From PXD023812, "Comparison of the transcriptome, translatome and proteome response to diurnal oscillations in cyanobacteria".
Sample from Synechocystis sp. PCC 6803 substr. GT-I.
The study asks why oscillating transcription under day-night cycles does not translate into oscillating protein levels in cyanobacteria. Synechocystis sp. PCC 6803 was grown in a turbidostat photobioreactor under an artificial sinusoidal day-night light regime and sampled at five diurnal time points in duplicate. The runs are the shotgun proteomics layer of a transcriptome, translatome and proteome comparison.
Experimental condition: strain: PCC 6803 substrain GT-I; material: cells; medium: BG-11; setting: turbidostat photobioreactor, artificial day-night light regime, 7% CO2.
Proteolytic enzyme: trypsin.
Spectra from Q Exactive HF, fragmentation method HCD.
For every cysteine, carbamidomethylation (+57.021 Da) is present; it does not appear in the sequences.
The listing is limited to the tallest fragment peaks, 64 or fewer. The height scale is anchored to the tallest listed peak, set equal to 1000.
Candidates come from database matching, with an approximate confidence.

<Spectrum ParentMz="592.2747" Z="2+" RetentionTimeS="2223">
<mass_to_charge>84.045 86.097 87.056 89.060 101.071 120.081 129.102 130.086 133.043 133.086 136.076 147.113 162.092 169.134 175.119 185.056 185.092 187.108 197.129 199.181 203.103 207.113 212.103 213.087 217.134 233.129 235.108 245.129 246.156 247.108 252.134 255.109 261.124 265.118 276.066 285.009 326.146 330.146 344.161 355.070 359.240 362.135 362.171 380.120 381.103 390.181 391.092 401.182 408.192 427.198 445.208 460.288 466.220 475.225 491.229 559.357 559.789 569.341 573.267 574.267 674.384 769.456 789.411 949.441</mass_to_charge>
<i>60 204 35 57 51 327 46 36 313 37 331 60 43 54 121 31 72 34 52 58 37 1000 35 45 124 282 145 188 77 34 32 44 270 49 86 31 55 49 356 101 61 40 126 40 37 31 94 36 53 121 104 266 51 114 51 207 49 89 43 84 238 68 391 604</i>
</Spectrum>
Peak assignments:
175.119,y(1)
246.156,y(2)
359.240,y(3)
460.288,y(4)
559.357,y(5)
674.384,y(6)
789.411,y(7)
949.441,y(8)
475.225,y(8)++
235.108,b(2)
466.220,y(8)-H2O++
207.113,a(2)
276.066,internal CD
391.092,internal CDD
86.097,immonium L/I
120.081,immonium F
133.043,immonium C(cam)
Top candidate: SFCDDVTLAR 99%
Modifications: only the fixed ones
Molecular formula: C49H78N14O18S
Calculated monoisotopic mass: 1182.5339 Da
Precursor error: +0.8 ppm
Bonds covered: 8 of 9
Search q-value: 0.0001
Observed mass: 1182.535 Da
Residues the ladder does not order: S1-F2